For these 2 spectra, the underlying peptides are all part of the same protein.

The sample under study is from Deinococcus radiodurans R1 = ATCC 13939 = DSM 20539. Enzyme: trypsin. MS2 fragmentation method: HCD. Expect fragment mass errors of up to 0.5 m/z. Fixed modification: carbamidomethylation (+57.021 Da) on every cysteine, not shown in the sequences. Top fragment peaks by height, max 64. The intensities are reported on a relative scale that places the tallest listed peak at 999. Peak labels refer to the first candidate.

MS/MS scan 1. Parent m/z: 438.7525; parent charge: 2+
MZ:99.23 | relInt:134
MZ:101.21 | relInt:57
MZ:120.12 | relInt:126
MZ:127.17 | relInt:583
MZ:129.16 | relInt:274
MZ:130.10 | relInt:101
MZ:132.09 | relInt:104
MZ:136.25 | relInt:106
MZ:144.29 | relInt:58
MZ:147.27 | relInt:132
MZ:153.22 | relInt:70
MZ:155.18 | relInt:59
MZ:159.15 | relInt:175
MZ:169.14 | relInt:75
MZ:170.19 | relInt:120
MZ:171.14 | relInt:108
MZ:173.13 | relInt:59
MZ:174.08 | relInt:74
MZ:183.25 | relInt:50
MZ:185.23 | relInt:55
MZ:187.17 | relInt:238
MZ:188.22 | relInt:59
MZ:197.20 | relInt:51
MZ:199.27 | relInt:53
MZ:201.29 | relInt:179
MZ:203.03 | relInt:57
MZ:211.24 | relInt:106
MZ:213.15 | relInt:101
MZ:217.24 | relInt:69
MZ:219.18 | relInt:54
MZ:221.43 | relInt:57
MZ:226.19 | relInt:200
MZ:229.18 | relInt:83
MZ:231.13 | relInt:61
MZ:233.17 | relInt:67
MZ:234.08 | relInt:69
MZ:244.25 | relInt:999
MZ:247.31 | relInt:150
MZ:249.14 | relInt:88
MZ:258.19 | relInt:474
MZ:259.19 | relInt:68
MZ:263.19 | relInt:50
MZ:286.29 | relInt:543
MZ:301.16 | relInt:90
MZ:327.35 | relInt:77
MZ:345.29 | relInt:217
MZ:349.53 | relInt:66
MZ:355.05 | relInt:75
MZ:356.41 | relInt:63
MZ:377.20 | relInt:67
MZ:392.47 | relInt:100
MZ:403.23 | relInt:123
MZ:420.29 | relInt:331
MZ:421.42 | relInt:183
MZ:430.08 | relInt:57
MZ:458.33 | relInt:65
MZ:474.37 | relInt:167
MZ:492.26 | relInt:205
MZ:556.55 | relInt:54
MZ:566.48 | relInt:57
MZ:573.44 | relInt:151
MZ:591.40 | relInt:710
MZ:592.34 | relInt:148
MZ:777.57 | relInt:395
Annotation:
| m/z | ion |
|---|---|
| 147.27 | y1 +K |
| 244.25 | y2 +P |
| 345.29 | y3 +T |
| 492.26 | y4 +F |
| 591.40 | y5 +V |
| 777.57 | y6 +W |
| 286.29 | b2 +VW |
| 129.16 | y1-H2O |
| 226.19 | y2-H2O |
| 327.35 | y3-H2O |
| 474.37 | y4-H2O |
| 573.44 | y5-H2O |
| 258.19 | a2 |
| 120.12 | F immonium |
| 159.15 | W immonium |
| 592.34 | y5 M+1 |
Rank 1: VWVFTPK
Conf.: very high, 99%

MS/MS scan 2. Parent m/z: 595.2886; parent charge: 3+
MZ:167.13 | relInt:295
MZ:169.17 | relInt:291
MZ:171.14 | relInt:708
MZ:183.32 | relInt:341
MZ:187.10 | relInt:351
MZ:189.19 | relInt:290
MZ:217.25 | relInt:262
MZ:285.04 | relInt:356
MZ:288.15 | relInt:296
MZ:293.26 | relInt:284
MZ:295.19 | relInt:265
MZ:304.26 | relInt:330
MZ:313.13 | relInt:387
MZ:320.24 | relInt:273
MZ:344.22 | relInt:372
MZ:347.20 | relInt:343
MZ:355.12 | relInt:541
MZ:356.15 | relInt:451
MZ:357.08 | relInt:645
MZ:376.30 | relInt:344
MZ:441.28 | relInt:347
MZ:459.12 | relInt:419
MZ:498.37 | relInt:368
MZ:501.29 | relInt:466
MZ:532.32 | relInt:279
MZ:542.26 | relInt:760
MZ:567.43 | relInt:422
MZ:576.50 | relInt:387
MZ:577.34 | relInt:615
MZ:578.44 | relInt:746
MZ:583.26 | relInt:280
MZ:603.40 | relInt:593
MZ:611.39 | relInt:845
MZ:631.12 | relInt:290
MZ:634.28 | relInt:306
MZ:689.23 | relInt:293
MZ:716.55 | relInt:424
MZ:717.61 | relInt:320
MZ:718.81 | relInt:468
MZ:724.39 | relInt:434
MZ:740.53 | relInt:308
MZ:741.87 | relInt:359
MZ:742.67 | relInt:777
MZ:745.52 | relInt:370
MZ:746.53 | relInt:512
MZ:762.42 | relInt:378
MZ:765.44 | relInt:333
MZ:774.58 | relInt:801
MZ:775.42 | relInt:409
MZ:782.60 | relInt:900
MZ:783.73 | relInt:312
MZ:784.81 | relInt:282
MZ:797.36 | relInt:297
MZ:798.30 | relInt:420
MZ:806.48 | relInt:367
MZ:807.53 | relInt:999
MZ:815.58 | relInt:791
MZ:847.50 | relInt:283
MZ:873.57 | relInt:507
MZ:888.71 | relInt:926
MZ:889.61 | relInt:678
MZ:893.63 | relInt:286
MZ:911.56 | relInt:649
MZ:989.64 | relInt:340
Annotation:
| m/z | ion |
|---|---|
| 376.30 | y3 +QTK |
| 578.44 | y5 +TT |
| 782.60 | y7 +GF |
| 911.56 | y8 +E |
| 304.26 | b3 +SSE |
| 441.28 | b4 +H |
| 498.37 | b5 +G |
| 611.39 | b6 +I |
| 873.57 | b8 +YV |
| 783.73 | y7 M+1 |
Rank 1: SSEHGIYVEGFTTQTK
Conf.: very high, 99%

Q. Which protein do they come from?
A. GTP pyrophosphokinase (DR_1838, Q9RTC7).

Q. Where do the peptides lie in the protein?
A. VWVFTPK (456-462), SSEHGIYVEGFTTQTK (633-648).

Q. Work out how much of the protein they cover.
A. Out of 787 residues, 23; that is 3%.